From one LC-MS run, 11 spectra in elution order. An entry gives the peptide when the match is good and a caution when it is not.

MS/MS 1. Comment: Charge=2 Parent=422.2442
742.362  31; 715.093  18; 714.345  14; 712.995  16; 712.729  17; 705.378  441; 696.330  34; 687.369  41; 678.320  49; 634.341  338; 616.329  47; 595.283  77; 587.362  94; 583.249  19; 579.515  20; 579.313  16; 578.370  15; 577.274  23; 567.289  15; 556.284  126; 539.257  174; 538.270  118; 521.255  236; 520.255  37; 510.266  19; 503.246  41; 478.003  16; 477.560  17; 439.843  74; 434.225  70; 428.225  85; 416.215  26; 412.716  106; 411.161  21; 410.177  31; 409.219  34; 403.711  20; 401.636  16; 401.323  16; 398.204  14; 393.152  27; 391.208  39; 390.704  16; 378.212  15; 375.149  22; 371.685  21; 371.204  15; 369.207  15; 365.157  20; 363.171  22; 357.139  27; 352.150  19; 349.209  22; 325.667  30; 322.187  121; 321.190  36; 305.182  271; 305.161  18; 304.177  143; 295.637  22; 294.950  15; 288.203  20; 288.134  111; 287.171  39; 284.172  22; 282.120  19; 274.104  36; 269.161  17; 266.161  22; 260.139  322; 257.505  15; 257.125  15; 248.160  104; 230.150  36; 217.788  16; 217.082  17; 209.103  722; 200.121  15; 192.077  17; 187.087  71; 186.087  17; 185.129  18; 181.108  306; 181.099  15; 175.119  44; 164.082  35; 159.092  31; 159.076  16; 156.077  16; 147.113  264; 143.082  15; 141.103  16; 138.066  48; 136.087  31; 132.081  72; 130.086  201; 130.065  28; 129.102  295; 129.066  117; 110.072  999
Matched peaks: 129.066 (b2), 175.119 (y1), 257.125 (b3), 288.203 (y2), 378.212 (y6-NH3^2+), 538.270 (b5-H2O), 539.257 (b5-NH3), 556.284 (b5), 587.362 (y4)
Proposed sequence: AGQGK(+114.04)LR
Probability correct: 0.90
Probably co-isolated: HAISEGTK (2+), giving 147.113 (y1), 209.103 (b2), 248.160 (y2), 305.182 (y3), 322.187 (b3), 409.219 (b4), 434.225 (y4), 521.255 (y5), 595.283 (b6), 634.341 (y6), 696.330 (b7), 705.378 (y7)

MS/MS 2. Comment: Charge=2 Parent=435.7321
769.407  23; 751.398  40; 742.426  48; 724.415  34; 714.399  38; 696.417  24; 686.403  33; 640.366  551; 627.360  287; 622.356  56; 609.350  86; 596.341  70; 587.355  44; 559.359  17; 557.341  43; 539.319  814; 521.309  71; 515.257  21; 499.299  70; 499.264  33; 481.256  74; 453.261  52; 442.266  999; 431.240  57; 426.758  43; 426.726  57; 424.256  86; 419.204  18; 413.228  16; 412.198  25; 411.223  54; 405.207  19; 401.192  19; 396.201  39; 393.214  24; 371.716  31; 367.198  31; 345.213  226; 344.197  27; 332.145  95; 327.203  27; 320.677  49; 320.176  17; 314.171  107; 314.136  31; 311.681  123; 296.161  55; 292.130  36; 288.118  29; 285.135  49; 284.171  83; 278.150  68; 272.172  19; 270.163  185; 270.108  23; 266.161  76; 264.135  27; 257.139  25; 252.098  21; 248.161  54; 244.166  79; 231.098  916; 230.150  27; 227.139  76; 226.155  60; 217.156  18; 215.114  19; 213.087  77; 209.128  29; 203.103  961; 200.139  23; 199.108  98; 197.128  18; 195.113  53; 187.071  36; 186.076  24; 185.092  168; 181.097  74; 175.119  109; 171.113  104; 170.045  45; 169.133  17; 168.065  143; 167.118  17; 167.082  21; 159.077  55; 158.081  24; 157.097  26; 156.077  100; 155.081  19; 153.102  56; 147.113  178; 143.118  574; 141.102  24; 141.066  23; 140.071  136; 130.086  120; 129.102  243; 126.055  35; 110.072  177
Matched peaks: 129.102 (y1-H2O), 130.086 (y1-NH3), 147.113 (y1), 167.118 (int PP-CO), 171.113 (int TP-CO), 181.097 (int TP-H2O), 195.113 (int PP), 199.108 (int TP), 203.103 (a2), 213.087 (b2-H2O), 230.150 (y2-H2O), 231.098 (b2), 248.161 (y2), 270.163 (y5^2+), 278.150 (int TPP-H2O), 296.161 (int TPP), 311.681 (y6-H2O^2+), 314.136 (b3-H2O), 327.203 (y3-H2O), 332.145 (b3), 345.213 (y3), 393.214 (int TPPP), 424.256 (y4-H2O), 426.726 (precursor-H2O^2+), 442.266 (y4), 521.309 (y5-H2O), 539.319 (y5), 622.356 (y6-H2O), 640.366 (y6), 751.398 (y7-H2O), 769.407 (y7)
Proposed sequence: TETPPPTK
Probability correct: 0.99

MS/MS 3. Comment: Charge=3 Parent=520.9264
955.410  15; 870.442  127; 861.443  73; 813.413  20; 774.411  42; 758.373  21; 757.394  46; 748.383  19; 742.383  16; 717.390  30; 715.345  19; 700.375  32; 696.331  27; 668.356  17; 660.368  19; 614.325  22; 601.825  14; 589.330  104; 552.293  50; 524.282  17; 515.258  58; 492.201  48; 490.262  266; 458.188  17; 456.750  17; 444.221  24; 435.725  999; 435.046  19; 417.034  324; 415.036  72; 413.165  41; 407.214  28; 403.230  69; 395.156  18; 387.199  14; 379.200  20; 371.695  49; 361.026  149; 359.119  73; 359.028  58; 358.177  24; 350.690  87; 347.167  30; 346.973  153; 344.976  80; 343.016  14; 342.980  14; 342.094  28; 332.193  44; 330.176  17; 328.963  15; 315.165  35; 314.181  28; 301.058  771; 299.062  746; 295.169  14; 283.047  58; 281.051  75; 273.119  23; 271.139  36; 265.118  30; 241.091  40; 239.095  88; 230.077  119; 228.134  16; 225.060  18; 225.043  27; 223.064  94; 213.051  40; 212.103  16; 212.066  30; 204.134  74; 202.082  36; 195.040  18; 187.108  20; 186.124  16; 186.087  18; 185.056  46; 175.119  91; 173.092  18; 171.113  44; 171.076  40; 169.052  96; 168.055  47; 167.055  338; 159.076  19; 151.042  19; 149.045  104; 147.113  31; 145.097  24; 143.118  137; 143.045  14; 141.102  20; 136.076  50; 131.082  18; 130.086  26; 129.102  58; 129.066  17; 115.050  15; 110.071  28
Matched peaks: 129.102 (y1-H2O), 130.086 (y1-NH3), 147.113 (y1), 186.087 (int GGA), 186.124 (y2-H2O), 187.108 (y2-NH3), 202.082 (a2), 204.134 (y2), 212.066 (b2-H2O), 213.051 (b2-NH3), 228.134 (int GAV), 230.077 (b2), 273.119 (int SGGA), 295.169 (y6^2+), 314.181 (y3-H2O), 315.165 (y3-NH3), 332.193 (y3), 342.094 (b3-NH3), 359.119 (b3), 387.199 (int K(+114.04)SG), 403.230 (y4), 444.221 (int K(+114.04)SGG), 458.188 (b4), 490.262 (y5), 552.293 (y11^2+), 589.330 (y6), 601.825 (y12^2+), 660.368 (y7), 717.390 (y8), 774.411 (y9), 861.443 (y10), 955.410 (b9-NH3)
Proposed sequence: DNEVK(+114.04)SGGAVSAQGK
Probability correct: 0.99

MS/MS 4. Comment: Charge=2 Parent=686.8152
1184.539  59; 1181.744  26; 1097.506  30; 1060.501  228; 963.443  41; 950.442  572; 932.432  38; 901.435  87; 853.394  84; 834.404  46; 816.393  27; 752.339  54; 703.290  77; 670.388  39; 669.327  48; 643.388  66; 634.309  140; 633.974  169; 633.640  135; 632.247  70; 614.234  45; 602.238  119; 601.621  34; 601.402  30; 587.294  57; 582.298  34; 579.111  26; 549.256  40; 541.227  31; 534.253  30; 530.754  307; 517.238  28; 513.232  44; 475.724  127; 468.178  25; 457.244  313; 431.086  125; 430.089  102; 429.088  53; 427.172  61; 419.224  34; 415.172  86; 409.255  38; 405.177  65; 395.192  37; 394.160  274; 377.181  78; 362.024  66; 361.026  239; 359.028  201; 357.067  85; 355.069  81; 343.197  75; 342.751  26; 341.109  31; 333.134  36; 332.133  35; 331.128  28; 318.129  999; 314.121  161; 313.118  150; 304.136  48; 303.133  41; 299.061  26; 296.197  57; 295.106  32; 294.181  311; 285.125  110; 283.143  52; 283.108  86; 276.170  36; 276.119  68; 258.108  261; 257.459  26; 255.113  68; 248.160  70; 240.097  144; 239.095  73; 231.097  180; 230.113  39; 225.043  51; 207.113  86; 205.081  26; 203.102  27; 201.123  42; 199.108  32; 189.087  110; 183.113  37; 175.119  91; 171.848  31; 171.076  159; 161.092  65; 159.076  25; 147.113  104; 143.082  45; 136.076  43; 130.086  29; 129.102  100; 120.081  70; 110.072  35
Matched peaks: 120.081 (imm(F)), 129.102 (y1-H2O), 130.086 (y1-NH3), 147.113 (y1), 161.092 (a2), 171.076 (b2-H2O), 189.087 (b2), 248.160 (y2), 258.108 (b3-H2O), 276.119 (b3), 405.177 (b4-H2O), 475.724 (y9^2+), 549.256 (y10^2+), 752.339 (y7), 853.394 (y8), 932.432 (y9-H2O), 950.442 (y9), 1097.506 (y10), 1184.539 (y11)
Proposed sequence: TSSFPTSTNSDTK
Probability correct: 0.99

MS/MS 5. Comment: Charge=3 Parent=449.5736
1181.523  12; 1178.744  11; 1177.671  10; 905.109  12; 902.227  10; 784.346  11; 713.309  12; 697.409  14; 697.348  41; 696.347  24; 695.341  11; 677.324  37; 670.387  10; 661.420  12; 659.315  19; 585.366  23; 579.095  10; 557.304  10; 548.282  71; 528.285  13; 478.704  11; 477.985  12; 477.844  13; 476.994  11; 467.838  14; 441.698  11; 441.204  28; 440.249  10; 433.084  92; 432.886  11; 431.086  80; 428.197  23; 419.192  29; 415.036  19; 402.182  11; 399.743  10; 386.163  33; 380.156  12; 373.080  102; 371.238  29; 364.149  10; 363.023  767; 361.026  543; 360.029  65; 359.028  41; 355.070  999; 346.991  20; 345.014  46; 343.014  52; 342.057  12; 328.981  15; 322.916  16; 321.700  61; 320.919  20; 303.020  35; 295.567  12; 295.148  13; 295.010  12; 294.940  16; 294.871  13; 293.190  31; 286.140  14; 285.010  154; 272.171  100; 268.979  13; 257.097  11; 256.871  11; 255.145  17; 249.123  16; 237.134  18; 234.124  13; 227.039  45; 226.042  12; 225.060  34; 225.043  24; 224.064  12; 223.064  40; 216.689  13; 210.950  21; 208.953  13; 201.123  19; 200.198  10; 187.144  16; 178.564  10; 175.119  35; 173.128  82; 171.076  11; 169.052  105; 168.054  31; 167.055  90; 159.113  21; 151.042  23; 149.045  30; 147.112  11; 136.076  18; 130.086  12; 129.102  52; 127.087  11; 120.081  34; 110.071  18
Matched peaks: 120.081 (imm(F)), 175.119 (y1), 255.145 (y2-NH3), 272.171 (y2), 371.238 (b2), 548.282 (y4), 557.304 (b4), 659.315 (y5-H2O), 670.387 (b5), 677.324 (y5)
Proposed sequence: KK(+114.04)EGIEFEPR
Probability correct: 0.65
Other candidates: K(+114.04)KEGIEFEPR (0.25)
Localization is not certain.

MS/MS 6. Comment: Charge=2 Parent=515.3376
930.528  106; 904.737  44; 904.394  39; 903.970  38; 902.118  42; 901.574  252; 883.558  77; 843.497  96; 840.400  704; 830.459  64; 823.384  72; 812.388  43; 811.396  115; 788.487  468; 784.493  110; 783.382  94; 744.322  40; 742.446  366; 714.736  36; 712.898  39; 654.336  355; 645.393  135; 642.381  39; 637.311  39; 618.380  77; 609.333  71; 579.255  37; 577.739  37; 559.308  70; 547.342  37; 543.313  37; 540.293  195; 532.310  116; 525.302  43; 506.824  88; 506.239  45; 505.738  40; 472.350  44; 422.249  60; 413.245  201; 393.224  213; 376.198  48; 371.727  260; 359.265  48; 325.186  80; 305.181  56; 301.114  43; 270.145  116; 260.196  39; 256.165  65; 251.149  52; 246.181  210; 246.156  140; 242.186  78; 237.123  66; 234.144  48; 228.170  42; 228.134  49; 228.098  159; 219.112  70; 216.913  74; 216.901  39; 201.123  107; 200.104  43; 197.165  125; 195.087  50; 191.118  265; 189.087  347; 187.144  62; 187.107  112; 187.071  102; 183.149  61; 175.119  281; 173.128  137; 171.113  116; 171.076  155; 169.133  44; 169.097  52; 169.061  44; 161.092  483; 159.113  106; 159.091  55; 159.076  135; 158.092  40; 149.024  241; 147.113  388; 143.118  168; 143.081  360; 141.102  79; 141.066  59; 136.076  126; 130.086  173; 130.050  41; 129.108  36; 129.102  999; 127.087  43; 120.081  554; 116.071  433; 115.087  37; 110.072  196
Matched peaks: 129.102 (y1-H2O), 130.086 (y1-NH3), 147.113 (y1), 228.170 (y2-H2O), 242.186 (b2), 246.181 (y2), 359.265 (y3), 506.824 (precursor-NH3^2+), 547.342 (y5), 618.380 (y6), 784.493 (b8), 788.487 (y8), 883.558 (b9), 901.574 (y9)
Proposed sequence: KLGLATSLVK
Probability correct: 0.90
Probably co-isolated: STGENFFAR (2+), giving 175.119 (y1), 189.087 (b2), 246.156 (y2), 393.224 (y3), 540.293 (y4), 654.336 (y5), 783.382 (y6), 840.400 (y7)

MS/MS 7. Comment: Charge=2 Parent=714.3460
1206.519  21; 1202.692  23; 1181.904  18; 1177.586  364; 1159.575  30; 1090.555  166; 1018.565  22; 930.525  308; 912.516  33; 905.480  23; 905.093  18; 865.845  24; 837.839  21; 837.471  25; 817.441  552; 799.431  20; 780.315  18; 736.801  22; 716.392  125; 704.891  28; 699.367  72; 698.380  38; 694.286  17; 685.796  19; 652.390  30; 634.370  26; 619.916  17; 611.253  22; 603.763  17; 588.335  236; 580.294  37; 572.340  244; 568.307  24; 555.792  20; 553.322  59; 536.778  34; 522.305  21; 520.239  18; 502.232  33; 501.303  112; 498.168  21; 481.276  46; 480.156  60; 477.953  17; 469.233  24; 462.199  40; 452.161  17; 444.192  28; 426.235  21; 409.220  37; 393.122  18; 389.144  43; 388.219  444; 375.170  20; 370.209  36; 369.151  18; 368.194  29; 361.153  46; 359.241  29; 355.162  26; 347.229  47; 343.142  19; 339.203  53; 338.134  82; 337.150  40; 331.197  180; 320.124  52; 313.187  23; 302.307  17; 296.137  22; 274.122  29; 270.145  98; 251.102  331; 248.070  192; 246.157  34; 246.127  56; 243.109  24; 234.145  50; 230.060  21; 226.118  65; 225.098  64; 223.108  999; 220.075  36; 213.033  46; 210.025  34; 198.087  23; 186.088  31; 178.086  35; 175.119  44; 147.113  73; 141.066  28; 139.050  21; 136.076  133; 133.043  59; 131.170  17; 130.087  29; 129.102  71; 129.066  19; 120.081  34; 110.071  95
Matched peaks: 129.102 (y1-H2O), 130.087 (y1-NH3), 133.043 (imm(C(cam))), 136.076 (imm(Y)), 147.113 (y1), 220.075 (int SC(+57.02)-CO), 223.108 (a2), 230.060 (int SC(+57.02)-H2O), 234.145 (y2), 246.127 (int C(+57.02)L-CO), 248.070 (int SC(+57.02)), 251.102 (b2), 274.122 (int C(+57.02)L), 313.187 (y3-H2O), 320.124 (b3-H2O), 331.197 (y3), 338.134 (b3), 343.142 (int SC(+57.02)L-H2O), 361.153 (int SC(+57.02)L), 370.209 (y4-H2O), 375.170 (int C(+57.02)LT), 388.219 (y4), 409.220 (y8^2+), 462.199 (int SC(+57.02)LT), 480.156 (b4-H2O), 498.168 (b4), 501.303 (y5), 536.778 (y10-H2O^2+), 580.294 (y11-H2O^2+), 588.335 (y6), 611.253 (b5), 694.286 (b6-H2O), 698.380 (y7-H2O), 699.367 (y7-NH3), 716.392 (y7), 799.431 (y8-H2O), 817.441 (y8), 912.516 (y9-H2O), 930.525 (y9), 1090.555 (y10), 1159.575 (y11-H2O), 1177.586 (y11)
Proposed sequence: SYSC(+57.02)LTQSLGPSK
Probability correct: 0.99

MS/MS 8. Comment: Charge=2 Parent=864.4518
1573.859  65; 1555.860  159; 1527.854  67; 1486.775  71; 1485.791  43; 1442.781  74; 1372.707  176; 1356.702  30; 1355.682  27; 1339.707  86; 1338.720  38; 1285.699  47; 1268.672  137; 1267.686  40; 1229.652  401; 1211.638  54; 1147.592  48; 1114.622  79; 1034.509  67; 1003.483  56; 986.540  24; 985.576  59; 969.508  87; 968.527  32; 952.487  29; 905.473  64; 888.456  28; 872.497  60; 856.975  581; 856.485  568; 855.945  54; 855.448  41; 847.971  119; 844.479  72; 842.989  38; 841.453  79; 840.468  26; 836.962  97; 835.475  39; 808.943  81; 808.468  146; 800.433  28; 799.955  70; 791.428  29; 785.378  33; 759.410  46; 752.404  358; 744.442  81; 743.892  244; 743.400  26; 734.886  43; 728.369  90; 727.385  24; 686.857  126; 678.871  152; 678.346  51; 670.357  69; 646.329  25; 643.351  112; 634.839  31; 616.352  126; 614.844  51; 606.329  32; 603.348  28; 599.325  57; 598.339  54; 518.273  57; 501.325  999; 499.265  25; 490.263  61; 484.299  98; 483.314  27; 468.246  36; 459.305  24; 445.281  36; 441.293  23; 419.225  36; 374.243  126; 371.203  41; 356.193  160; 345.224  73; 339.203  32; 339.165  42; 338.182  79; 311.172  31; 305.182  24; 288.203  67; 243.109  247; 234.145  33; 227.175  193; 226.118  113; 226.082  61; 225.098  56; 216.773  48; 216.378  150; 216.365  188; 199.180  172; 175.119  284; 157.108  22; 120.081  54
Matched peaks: 225.098 (b2-H2O), 226.082 (b2-NH3), 234.145 (y2), 243.109 (b2), 305.182 (y3), 338.182 (b3-H2O), 339.165 (b3-NH3), 356.193 (b3), 419.225 (y4), 490.263 (y5), 603.348 (y6), 678.346 (y13-NH3^2+), 686.857 (y13^2+), 734.886 (y14-NH3^2+), 743.400 (y14^2+), 791.428 (y8), 855.448 (precursor-H2O^2+), 855.945 (precursor-NH3^2+), 905.473 (y9), 1034.509 (y10), 1147.592 (y11), 1355.682 (y13-NH3), 1372.707 (y13), 1485.791 (y14)
Proposed sequence: QNLPQLENSTIANASK
Probability correct: 0.99

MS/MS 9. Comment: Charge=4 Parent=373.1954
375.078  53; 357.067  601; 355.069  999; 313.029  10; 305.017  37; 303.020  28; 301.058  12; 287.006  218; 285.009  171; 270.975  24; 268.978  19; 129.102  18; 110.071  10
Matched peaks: 110.071 (imm(H)), 129.102 (y1-H2O)
Proposed sequence: AGVAHFAEHLYFK
Probability correct: 0.60

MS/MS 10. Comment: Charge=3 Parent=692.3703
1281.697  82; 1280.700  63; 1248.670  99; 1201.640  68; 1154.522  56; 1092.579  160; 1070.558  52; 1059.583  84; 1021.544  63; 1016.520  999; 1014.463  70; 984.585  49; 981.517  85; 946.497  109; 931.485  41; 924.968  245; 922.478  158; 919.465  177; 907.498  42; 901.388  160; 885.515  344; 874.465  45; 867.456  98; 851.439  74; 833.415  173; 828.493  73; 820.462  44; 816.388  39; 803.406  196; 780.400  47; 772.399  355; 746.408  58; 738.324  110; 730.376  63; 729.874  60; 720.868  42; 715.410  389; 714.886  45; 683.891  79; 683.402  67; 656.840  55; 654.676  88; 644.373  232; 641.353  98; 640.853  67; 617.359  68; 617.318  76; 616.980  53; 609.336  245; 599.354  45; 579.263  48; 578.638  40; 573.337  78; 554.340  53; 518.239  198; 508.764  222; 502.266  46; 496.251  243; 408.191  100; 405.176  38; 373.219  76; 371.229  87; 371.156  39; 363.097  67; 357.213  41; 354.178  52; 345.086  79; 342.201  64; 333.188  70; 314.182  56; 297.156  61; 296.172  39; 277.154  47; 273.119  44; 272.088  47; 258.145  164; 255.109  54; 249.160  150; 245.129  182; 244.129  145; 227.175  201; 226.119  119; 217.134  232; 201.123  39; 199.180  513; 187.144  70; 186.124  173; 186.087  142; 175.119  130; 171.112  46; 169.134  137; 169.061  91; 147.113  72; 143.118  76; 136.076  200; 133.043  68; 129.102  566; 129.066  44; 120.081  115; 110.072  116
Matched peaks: 120.081 (imm(F)), 136.076 (imm(Y)), 175.119 (y1), 186.124 (int GK), 199.180 (a2), 217.134 (int PF-CO), 227.175 (b2), 244.129 (int DK), 245.129 (int PF), 249.160 (int YL-CO), 277.154 (int YL), 314.182 (int QGK), 333.188 (y3), 342.201 (b3), 357.213 (int LDK), 405.176 (int FEQ), 408.191 (int PFY), 496.251 (y4), 508.764 (y8^2+), 578.638 (y14^3+), 599.354 (b5-H2O), 609.336 (y5), 616.980 (y15^3+), 617.318 (y15^3+ isotope), 617.359 (b5), 654.676 (y16^3+), 656.840 (y11-NH3^2+), 720.868 (y12-H2O^2+), 729.874 (y12^2+), 730.376 (y12^2+ isotope), 746.408 (b6), 772.399 (y6), 803.406 (y13^2+), 867.456 (y14^2+), 874.465 (b7), 919.465 (y7), 922.478 (b15^2+), 924.968 (y15^2+), 931.485 (b8), 981.517 (y16^2+), 1016.520 (y8), 1059.583 (b9), 1201.640 (y10)
Proposed sequence: ILDKFEQGKPFYLYTGR
Probability correct: 0.99
Probably co-isolated: GQSVLIHTGAGAVGIAANQLAK (3+), giving 147.113 (y1), 186.087 (b2), 273.119 (b3), 573.337 (y5), 644.373 (y6), 715.410 (y7), 828.493 (y8), 885.515 (y9), 984.585 (y10), 1021.544 (b11), 1092.579 (b12), 1248.670 (b14)

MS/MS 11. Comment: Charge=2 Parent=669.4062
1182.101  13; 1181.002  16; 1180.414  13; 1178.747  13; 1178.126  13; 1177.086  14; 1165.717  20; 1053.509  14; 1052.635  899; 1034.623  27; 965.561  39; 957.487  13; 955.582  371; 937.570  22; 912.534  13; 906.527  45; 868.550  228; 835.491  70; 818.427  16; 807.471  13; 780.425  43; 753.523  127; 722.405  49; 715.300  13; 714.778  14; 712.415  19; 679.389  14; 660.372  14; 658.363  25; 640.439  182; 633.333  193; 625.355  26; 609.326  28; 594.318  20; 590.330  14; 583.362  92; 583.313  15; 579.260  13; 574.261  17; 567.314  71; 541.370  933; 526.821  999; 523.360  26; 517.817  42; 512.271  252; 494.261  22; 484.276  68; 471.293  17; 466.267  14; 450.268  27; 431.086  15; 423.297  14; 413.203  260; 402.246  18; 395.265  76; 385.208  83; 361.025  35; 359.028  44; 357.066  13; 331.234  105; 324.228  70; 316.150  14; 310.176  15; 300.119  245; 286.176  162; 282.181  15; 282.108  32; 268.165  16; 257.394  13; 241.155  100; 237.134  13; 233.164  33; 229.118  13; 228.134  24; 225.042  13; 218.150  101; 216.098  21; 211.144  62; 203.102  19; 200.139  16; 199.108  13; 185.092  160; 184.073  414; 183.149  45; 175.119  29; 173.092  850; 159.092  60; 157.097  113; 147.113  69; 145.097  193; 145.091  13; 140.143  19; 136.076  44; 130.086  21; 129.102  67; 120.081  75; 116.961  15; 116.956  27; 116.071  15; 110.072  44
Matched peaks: 129.102 (y1-H2O), 130.086 (y1-NH3), 145.097 (a2), 147.113 (y1), 157.097 (int PS-CO), 173.092 (b2), 183.149 (int IP-CO), 185.092 (int PS), 200.139 (y2-H2O), 211.144 (int IP), 218.150 (y2), 229.118 (int DL), 268.165 (b3-H2O), 282.108 (int PSD-H2O), 282.181 (int AIP), 286.176 (b3), 300.119 (int PSD), 316.150 (int SDL), 324.228 (int PIL), 331.234 (y3), 395.265 (int PILA), 413.203 (int IPSD), 423.297 (int LVPI), 512.271 (int PSDLV), 517.817 (y10-H2O^2+), 526.821 (y10^2+), 541.370 (y5), 583.362 (y11^2+), 609.326 (int PSDLVP), 640.439 (y6), 753.523 (y7), 868.550 (y8), 937.570 (y9-H2O), 955.582 (y9), 1034.623 (y10-H2O), 1052.635 (y10), 1165.717 (y11)
Proposed sequence: TAIPSDLVPILAK
Probability correct: 0.99

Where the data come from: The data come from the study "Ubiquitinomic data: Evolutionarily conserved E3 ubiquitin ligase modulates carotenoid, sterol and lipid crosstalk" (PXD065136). The sample was sourced from Phaffia rhodozyma. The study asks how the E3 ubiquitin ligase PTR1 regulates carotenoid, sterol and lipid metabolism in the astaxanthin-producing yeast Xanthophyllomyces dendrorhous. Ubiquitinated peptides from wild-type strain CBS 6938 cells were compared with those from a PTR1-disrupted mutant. The sample: strain: CBS 6938; genotype: wild type; material: cells; time: 12 h culture; extract: K-ε-GG ubiquitin remnant peptide enrichment. Digestion protease: trypsin. Acquired on Q Exactive HF-X with HCD.